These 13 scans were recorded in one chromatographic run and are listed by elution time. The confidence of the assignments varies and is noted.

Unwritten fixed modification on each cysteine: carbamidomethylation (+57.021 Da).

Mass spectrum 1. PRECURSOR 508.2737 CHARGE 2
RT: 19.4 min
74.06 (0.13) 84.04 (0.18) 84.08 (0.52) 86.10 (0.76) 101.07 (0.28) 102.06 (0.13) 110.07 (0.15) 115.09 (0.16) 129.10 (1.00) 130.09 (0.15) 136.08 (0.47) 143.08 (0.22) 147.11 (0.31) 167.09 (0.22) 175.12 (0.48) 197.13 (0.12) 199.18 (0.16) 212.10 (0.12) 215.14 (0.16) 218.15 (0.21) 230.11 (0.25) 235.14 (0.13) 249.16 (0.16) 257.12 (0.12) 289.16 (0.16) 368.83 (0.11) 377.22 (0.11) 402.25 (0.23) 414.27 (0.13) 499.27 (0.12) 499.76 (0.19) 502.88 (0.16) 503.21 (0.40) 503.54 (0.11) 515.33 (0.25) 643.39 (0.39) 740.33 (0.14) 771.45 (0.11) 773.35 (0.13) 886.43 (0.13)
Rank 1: KTDFFTGAK via the M+1 peak
Estimated probability: 55%
Other contenders: something else - 45%
Peak assignments: 147.11 y1, 218.15 y2, 886.43 y8, 129.10 y1-H2O, 130.09 y1-NH3, 74.06 immonium T, 84.08 immonium K-NH3

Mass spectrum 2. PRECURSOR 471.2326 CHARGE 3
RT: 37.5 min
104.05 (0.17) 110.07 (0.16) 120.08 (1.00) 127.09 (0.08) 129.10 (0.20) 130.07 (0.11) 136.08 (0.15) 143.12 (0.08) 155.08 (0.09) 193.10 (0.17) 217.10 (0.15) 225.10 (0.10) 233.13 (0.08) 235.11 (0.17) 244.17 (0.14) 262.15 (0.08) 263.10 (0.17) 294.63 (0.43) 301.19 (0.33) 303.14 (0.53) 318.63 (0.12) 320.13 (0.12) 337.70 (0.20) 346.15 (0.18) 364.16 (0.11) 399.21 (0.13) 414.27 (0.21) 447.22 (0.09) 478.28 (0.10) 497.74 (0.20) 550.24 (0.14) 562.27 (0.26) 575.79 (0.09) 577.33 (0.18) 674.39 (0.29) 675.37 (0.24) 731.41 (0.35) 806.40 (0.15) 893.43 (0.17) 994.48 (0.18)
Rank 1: HPEWMGPYLGPK
Estimated probability: 99%
Molecular formula: C67H94N16O16S; Calculated mass: 1410.6754 Da; Share of listed intensity explained: 36%; Organism: Psylliodes chrysocephalus
Peak assignments: 244.17 y2, 301.19 y3, 414.27 y4, 577.33 y5, 674.39 y6, 337.70 y6 2+, 731.41 y7, 364.16 b3, 550.24 b4, 129.10 y1-H2O, 346.15 b3-H2O, 104.05 immonium M, 110.07 immonium H, 136.08 immonium Y

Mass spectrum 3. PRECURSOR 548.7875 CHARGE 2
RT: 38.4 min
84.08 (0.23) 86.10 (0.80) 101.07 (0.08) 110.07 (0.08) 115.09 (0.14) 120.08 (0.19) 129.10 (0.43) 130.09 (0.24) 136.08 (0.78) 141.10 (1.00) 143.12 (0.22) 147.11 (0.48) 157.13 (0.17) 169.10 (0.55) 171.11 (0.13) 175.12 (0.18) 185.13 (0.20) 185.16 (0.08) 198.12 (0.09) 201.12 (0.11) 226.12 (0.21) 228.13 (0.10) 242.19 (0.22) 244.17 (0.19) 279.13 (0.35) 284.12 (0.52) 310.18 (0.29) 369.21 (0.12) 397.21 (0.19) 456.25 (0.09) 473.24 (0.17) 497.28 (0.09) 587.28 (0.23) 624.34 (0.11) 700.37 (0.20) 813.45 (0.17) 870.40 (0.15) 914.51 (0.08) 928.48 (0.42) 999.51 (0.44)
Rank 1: PADLLNYYK
Estimated probability: 99%
Molecular formula: C52H77N11O15; Calculated mass: 1095.5601 Da; Share of listed intensity explained: 72%; Organism: Psylliodes chrysocephalus
Peak assignments: 147.11 y1, 310.18 y2, 473.24 y3, 587.28 y4, 700.37 y5, 813.45 y6, 928.48 y7, 999.51 y8, 169.10 b2, 284.12 b3, 397.21 b4, 624.34 b6, 129.10 y1-H2O, 130.09 y1-NH3, 141.10 a2, 369.21 a4, 228.13 internal LN, 456.25 internal DLLN, 84.08 immonium K-NH3, 86.10 immonium L/I, 136.08 immonium Y

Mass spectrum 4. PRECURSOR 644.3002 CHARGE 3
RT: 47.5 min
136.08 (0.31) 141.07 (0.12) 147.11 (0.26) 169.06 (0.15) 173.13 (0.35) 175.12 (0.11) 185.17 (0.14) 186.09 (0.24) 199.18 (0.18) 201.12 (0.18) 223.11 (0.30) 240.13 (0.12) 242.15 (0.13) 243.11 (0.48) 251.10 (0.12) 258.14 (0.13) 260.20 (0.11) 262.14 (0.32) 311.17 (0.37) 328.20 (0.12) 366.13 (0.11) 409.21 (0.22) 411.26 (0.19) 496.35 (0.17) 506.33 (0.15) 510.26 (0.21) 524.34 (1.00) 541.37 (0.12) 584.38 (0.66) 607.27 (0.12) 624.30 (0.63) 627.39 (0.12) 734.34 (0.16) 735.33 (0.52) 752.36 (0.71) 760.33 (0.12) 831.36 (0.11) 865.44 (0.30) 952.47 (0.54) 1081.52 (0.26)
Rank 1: ANGLSYDGAESLQNTFDK via the M+1 peak
Estimated probability: 99%
Molecular formula: C82H124N22O32; Calculated mass: 1928.8752 Da; Share of listed intensity explained: 67%; Organism: Psylliodes chrysocephalus
Peak assignments: 147.11 y1, 262.14 y2, 409.21 y3, 510.26 y4, 624.30 y5, 752.36 y6, 865.44 y7, 952.47 y8, 1081.52 y9, 186.09 b2, 243.11 b3, 607.27 y5-NH3, 734.34 y6-H2O, 735.33 y6-NH3, 169.06 b2-NH3, 760.33 b8-H2O, 831.36 b9-H2O, 173.13 internal LS-CO, 201.12 internal LS, 223.11 internal SY-CO, 240.13 internal GLS-H2O, 242.15 internal LQ, 251.10 internal SY, 258.14 internal GLS, 366.13 internal SYD, 136.08 immonium Y

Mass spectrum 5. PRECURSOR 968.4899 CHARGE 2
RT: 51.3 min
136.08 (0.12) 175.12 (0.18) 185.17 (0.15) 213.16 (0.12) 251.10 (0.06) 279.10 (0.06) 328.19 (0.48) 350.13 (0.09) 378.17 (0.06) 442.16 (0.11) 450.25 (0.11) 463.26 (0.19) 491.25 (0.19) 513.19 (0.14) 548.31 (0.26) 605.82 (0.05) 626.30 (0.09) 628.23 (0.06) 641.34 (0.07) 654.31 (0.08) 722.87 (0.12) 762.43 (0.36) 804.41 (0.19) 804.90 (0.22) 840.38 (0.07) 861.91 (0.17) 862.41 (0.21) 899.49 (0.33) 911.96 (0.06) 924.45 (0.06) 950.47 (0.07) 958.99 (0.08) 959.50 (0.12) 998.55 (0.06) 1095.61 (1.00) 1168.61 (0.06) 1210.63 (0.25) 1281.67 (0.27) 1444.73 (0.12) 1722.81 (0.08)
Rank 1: IVDYYADPVHGFNAVVR via the M+1 peak
Estimated probability: 99%
Molecular formula: C90H131N23O25; Calculated mass: 1933.9686 Da; Share of listed intensity explained: 89%; Organism: Psylliodes chrysocephalus
Peak assignments: 175.12 y1, 762.43 y7, 899.49 y8, 450.25 y8 2+, 998.55 y9, 1095.61 y10, 548.31 y10 2+, 1210.63 y11, 605.82 y11 2+, 1281.67 y12, 641.34 y12 2+, 1444.73 y13, 722.87 y13 2+, 804.41 y14 2+, 1722.81 y15, 861.91 y15 2+, 213.16 b2, 328.19 b3, 491.25 b4, 654.31 b5, 840.38 b7, 185.17 a2, 463.26 a4, 958.99 p-H2O 2+, 251.10 internal DY-CO, 279.10 internal DY, 350.13 internal YAD, 378.17 internal VDY, 442.16 internal DYY, 513.19 internal DYYA, 136.08 immonium Y, 862.41 y15 2+ isotope

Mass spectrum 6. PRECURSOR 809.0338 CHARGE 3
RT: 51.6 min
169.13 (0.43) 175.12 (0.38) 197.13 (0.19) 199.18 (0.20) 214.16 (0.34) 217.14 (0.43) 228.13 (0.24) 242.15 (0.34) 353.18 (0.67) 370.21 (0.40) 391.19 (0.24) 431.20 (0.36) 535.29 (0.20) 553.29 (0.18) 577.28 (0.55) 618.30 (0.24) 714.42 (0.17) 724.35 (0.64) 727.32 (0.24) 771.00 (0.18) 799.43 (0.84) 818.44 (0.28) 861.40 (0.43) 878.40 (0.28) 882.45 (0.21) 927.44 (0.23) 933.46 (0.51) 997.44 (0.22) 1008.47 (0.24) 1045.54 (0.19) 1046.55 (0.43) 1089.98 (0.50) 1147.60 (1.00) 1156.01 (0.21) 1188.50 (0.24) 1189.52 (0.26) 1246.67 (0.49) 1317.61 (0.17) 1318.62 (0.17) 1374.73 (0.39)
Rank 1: LMWNDRPCDVQFHFICER via the M+2 peak
Estimated probability: 90%
Molecular formula: C106H155N31O29S3; Calculated mass: 2422.0769 Da; Share of listed intensity explained: 26%; Organism: Psylliodes chrysocephalus
Peak assignments: 175.12 y1, 577.28 y4, 724.35 y5, 861.40 y6, 1008.47 y7, 618.30 y9 2+, 1089.98 y16 2+, 1188.50 b9, 217.14 a2

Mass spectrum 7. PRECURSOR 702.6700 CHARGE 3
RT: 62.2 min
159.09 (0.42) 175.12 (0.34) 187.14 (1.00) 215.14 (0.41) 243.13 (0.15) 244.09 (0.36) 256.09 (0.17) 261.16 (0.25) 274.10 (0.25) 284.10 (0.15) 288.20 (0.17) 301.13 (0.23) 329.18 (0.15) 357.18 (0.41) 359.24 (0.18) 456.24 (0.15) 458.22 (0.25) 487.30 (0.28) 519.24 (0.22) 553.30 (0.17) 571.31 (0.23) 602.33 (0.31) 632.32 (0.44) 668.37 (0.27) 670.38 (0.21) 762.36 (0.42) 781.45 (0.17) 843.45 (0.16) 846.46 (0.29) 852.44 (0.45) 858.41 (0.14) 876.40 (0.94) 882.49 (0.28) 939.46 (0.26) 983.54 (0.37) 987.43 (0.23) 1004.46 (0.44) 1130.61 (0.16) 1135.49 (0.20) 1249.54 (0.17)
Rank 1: TLNELVWNMQNCDQALR via the M+1 peak
Estimated probability: 99%
Molecular formula: C88H141N27O29S2; Calculated mass: 2103.9830 Da; Share of listed intensity explained: 66%; Organism: Psylliodes chrysocephalus
Peak assignments: 175.12 y1, 288.20 y2, 359.24 y3, 487.30 y4, 602.33 y5, 762.36 y6, 876.40 y7, 1004.46 y8, 1135.49 y9, 1249.54 y10, 215.14 b2, 329.18 b3, 458.22 b4, 571.31 b5, 670.38 b6, 987.43 y8-NH3, 553.30 b5-H2O, 187.14 a2, 243.13 internal EL, 244.09 internal NE, 301.13 internal WN, 357.18 internal LNE, 456.24 internal NELV, 159.09 immonium W

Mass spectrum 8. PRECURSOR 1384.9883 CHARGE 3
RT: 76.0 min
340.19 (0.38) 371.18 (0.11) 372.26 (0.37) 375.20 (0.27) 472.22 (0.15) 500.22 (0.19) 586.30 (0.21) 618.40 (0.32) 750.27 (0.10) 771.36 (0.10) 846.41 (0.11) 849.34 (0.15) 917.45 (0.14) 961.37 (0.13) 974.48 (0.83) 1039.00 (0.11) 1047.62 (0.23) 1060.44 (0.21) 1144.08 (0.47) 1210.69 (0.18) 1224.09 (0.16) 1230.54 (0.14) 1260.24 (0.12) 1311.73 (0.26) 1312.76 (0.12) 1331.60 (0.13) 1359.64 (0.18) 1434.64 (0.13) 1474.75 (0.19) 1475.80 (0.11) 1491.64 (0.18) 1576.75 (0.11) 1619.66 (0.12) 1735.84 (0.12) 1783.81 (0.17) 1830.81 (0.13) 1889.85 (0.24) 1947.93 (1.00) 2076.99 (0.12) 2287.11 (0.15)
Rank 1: FNLPNPYACEEVGLTCPLEPDCTYTYTNTIFVKPK via the M+1 peak
Estimated probability: 90%
Molecular formula: C187H279N43O58S3; Calculated mass: 4150.9366 Da; Share of listed intensity explained: 76%; Organism: Psylliodes chrysocephalus
Peak assignments: 372.26 y3, 618.40 y5, 1047.62 y9, 1210.69 y10, 1311.73 y11, 1947.93 y16, 974.48 y16 2+, 2076.99 y17, 1039.00 y17 2+, 2287.11 y19, 1144.08 y19 2+, 1224.09 y20 2+, 1359.64 y23 2+, 1783.81 y30 2+, 375.20 b3, 586.30 b5, 846.41 b7, 917.45 b8, 1434.64 b12, 1491.64 b13, 1060.44 b9-NH3, 340.19 internal PLE, 371.18 internal CPL, 500.22 internal CPLE, 750.27 internal PYACEE

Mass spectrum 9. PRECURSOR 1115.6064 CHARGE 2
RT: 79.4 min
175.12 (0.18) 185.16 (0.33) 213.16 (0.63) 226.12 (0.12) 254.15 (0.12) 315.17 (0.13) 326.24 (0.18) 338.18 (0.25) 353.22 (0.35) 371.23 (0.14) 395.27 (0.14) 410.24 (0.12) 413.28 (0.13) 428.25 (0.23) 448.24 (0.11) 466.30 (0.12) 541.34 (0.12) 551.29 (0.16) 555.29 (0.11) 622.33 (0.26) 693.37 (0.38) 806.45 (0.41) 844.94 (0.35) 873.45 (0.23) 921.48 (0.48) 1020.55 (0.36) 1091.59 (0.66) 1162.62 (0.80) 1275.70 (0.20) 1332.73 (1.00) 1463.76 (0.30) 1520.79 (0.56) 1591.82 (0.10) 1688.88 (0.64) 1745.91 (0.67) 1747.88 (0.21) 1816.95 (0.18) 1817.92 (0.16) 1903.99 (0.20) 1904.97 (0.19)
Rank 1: VIISAGPAGMGLAAVDIAANVYR via the M+1 peak
Estimated probability: 99%
Molecular formula: C99H165N27O29S; Calculated mass: 2228.1987 Da; Share of listed intensity explained: 83%; Organism: Psylliodes chrysocephalus
Peak assignments: 175.12 y1, 338.18 y2, 551.29 y4, 622.33 y5, 693.37 y6, 806.45 y7, 921.48 y8, 1020.55 y9, 1091.59 y10, 1162.62 y11, 1275.70 y12, 1332.73 y13, 1463.76 y14, 1520.79 y15, 1591.82 y16, 1688.88 y17, 844.94 y17 2+, 1745.91 y18, 873.45 y18 2+, 1816.95 y19, 213.16 b2, 326.24 b3, 413.28 b4, 541.34 b6, 395.27 b4-H2O, 466.30 b5-H2O, 185.16 a2, 226.12 internal AGP

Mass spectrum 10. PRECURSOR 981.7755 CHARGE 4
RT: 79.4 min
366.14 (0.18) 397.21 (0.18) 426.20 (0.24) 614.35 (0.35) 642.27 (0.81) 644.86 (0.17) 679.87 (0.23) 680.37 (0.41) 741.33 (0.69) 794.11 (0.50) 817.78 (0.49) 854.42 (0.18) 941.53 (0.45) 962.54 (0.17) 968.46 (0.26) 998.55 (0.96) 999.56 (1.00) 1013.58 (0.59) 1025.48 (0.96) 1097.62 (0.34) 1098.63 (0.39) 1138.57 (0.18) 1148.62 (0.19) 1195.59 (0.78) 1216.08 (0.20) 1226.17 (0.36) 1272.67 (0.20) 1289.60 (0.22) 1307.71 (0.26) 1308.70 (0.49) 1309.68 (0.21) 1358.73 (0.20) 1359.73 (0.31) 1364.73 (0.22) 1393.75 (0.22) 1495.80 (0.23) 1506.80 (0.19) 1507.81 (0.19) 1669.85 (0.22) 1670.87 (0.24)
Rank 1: HSTVGAIKTAIQLLNLHDLPQEAYLGIGNLVGSYCR via the M+2 peak
Estimated probability: 90%
Molecular formula: C174H281N49O52S; Calculated mass: 3921.0571 Da; Share of listed intensity explained: 43%; Organism: Psylliodes chrysocephalus
Peak assignments: 642.27 y5, 741.33 y6, 854.42 y7, 968.46 y8, 1025.48 y9, 1138.57 y10, 1195.59 y11, 1013.58 b19 2+, 794.11 b22 3+, 1226.17 b23 2+, 817.78 b23 3+, 1307.71 b24 2+, 426.20 internal PQEA

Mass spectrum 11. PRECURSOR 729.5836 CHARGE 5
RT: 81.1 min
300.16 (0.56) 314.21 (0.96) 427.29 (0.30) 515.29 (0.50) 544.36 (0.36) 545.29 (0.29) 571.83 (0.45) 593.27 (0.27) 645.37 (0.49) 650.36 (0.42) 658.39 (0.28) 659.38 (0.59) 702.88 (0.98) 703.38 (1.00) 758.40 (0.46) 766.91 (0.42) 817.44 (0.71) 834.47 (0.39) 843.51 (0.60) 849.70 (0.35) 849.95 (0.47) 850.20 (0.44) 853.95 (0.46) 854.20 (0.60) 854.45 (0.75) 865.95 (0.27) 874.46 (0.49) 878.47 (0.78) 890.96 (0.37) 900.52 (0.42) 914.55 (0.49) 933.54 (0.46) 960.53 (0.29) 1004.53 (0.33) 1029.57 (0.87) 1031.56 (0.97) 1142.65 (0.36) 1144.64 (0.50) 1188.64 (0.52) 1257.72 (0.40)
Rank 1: DLAASIHGLPNVKEGMFLNTQDFLDAIADQLKR via the M+3 peak
Estimated probability: 99%
Molecular formula: C161H258N44O50S; Calculated mass: 3639.8719 Da; Share of listed intensity explained: 56%; Organism: Psylliodes chrysocephalus
Peak assignments: 544.36 y4, 659.38 y5, 843.51 y7, 914.55 y8, 1029.57 y9, 515.29 y9 2+, 1142.65 y10, 571.83 y10 2+, 645.37 y11 2+, 702.88 y12 2+, 766.91 y13 2+, 874.46 y15 2+, 300.16 b3, 878.47 b9, 545.29 b11 2+, 1188.64 b12, 890.96 b17 2+, 1004.53 b19 2+, 758.40 y13-NH3 2+, 865.95 y15-NH3 2+, 650.36 b13-NH3 2+, 703.38 y12 2+ isotope

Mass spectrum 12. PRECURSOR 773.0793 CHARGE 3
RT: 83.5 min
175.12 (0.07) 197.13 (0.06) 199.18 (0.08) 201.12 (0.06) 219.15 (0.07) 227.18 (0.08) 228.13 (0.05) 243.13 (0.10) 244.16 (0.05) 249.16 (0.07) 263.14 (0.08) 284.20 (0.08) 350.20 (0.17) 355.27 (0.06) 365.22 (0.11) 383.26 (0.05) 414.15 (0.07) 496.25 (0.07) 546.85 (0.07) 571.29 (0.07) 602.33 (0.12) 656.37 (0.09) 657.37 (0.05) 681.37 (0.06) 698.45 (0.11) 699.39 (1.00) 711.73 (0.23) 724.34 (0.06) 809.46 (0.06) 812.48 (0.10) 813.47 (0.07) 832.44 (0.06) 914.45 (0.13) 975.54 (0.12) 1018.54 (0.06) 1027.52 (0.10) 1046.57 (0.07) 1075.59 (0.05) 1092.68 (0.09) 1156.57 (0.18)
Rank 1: LGLVTDDAELELAYLPPAVMGK via the M+2 peak
Estimated probability: 90%
Molecular formula: C105H171N23O33S; Calculated mass: 2314.2130 Da; Share of listed intensity explained: 58%; Organism: Psylliodes chrysocephalus
Peak assignments: 602.33 y6, 699.39 y7, 350.20 y7 2+, 812.48 y8, 975.54 y9, 1046.57 y10, 284.20 b3, 383.26 b4, 914.45 b9, 1027.52 b10, 1156.57 b11, 355.27 a4, 201.12 internal VT, 243.13 internal EL, 365.22 internal PPAV, 496.25 internal PPAVM

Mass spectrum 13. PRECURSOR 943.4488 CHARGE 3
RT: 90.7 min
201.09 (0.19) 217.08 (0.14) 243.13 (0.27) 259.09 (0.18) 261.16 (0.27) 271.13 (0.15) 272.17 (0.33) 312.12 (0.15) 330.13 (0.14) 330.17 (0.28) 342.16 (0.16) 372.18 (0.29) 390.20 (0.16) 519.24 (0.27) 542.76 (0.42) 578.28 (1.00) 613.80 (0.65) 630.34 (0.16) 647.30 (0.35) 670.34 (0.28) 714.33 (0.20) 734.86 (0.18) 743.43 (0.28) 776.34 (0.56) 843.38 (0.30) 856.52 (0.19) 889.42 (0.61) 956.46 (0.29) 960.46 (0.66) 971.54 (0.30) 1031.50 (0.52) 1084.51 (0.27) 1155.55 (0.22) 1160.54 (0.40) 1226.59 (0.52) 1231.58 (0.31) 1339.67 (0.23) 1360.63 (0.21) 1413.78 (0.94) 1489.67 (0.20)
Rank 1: (+27.99)-LEAEKDELQAALEEAEAALEQEENK
Estimated probability: 45%
Other contenders: something else - 55%
Peak assignments: 261.16 y2, 390.20 y3, 519.24 y4, 647.30 y5, 776.34 y6, 889.42 y7, 960.46 y8, 1031.50 y9, 1160.54 y10, 1231.58 y11, 1360.63 y12, 1489.67 y13, 271.13 b2, 342.16 b3, 714.33 b6, 843.38 b7, 956.46 b8, 1084.51 b9, 542.76 b9 2+, 1155.55 b10, 578.28 b10 2+, 1226.59 b11, 613.80 b11 2+, 1339.67 b12, 670.34 b12 2+, 734.86 b13 2+, 243.13 a2, 201.09 internal EA, 259.09 internal EE, 312.12 internal EAE-H2O, 330.13 internal EAE

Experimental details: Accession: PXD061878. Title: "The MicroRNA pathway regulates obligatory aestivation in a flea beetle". Taxonomy: Psylliodes chrysocephalus. Conditions of this sample: material: whole body, adult females (pool of 4). Proteins were digested with trypsin. How were the spectra acquired? On Q Exactive, using HCD.